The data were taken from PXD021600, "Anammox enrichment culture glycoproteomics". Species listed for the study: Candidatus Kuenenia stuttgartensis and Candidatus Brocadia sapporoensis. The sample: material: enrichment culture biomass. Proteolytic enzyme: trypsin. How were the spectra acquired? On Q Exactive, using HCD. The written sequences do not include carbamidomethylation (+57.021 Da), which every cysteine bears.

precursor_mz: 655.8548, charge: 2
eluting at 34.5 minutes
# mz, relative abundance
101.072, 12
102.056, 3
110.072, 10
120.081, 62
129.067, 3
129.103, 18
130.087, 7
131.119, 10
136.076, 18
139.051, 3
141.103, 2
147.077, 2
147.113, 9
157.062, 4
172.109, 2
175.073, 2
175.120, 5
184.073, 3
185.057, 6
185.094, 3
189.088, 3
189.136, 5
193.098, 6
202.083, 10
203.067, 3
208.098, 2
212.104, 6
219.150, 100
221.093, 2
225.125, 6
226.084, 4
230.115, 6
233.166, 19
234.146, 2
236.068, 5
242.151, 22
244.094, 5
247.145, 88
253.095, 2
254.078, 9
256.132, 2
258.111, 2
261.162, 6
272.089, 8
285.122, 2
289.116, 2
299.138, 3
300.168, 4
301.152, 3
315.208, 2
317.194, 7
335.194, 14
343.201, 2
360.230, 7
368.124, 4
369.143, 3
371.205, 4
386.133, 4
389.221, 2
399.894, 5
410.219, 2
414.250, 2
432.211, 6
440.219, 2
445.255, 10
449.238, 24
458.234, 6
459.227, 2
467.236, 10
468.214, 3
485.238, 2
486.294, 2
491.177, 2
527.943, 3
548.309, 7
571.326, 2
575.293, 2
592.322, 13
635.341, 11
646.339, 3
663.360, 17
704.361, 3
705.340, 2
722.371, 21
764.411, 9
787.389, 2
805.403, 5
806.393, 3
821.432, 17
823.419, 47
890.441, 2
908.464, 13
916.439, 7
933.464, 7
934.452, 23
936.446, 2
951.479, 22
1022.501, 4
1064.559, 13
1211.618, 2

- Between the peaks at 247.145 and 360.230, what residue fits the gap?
  The spacing of 113.085 matches leucine or isoleucine (L/I), whose residue mass is 113.084.

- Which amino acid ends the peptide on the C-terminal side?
  The residue is lysine (K).

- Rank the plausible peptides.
  VFIQTSSVNSTK
Chance of being right: 99%
Close rivals: -

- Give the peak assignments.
  101.07 is Q immonium, 120.08 is F immonium, 129.10 is y1-H2O, 130.09 is y1-NH3, 147.08 is int SS-CO, 147.11 is y1, 157.06 is int SS-H2O, 175.07 is int SS, 184.07 is int NS-H2O, 189.09 is int TS, 202.08 is int NS, 212.10 is int QT-H2O, 219.15 is a2, 230.12 is int QT, 233.17 is int FI-CO, 242.15 is int IQ, 247.15 is b2, 261.16 is int FI, 301.15 is int SVN, 335.19 is y3, 343.20 is int IQT, 360.23 is b3, 389.22 is int FIQ, 432.21 is y4-NH3, 449.24 is y4, 467.24 is y9-H2O++, 548.31 is y5, 571.33 is b5-H2O, 635.34 is y6, 704.36 is y7-H2O, 705.34 is y7-NH3, 722.37 is y7, 805.40 is y8-H2O, 806.39 is y8-NH3, 823.42 is y8, 933.46 is y9-H2O, 934.45 is y9-NH3, 951.48 is y9, 1064.56 is y10

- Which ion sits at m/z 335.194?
  mz=335.194; ion=y3; description=the last 3 residues (STK), charge 1+

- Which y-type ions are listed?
  y1, y3, y4, y5, y6, y7, y8, y9 and y10.